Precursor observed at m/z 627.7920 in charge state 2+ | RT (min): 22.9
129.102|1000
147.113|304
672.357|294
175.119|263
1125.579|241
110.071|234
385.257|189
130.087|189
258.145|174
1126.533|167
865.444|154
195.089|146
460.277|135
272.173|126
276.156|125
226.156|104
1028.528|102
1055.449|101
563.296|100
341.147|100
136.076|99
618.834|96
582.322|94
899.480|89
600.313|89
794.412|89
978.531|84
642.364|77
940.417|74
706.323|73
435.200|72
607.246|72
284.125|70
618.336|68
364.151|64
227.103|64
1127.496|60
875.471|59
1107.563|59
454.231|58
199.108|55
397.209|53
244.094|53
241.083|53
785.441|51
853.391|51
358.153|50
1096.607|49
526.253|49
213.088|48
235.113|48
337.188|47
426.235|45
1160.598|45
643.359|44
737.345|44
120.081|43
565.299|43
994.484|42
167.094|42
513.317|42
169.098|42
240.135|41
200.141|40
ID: KADSFVGDMER
P(correct): 0.90
Lower-ranked matches: nothing close
PTMs: none; Calculated mass: 1253.5710 Da
Annotation: 175.119 is y1 | 435.200 is y3 | 607.246 is y5 | 706.323 is y6 | 853.391 is y7 | 940.417 is y8 | 1055.449 is y9 | 200.141 is b2 | 120.081 is F immonium

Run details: This sample is of Triticum aestivum origin. Recorded for this sample: material: protoplasts; genotype: transient expression of TaSGT1-GFP; treatment: bait TaSGT1-GFP; time: 16 h after transfection; extract: immunoprecipitation eluate. The digest was prepared with trypsin. Fragmented using HCD.